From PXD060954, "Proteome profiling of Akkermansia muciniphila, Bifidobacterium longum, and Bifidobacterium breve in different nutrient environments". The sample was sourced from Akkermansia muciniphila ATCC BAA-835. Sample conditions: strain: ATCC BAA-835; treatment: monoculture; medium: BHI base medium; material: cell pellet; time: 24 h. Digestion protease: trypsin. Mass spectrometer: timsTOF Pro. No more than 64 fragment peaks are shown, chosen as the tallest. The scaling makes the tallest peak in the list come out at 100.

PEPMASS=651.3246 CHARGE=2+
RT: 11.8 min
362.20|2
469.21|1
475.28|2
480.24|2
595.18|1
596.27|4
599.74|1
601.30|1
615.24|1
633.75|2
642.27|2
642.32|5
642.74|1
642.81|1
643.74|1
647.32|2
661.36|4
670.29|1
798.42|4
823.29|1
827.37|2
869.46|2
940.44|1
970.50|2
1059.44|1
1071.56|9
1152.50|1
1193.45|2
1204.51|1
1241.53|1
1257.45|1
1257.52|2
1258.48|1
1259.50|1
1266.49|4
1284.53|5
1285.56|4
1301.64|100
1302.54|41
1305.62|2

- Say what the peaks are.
  362.20 → y3 +TNK
475.28 → y4 +I
661.36 → y5 +W
798.42 → y6 +H
869.46 → y7 +A
970.50 → y8 +T
1071.56 → y9 +T
827.37 → b7
940.44 → b8 +I
642.32 → prec-H2O²⁺
642.81 → prec-NH3²⁺
1301.64 → prec

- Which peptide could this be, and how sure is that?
  TETTAHWITNK
How sure: high, 99%

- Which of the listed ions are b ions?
  b7 and b8.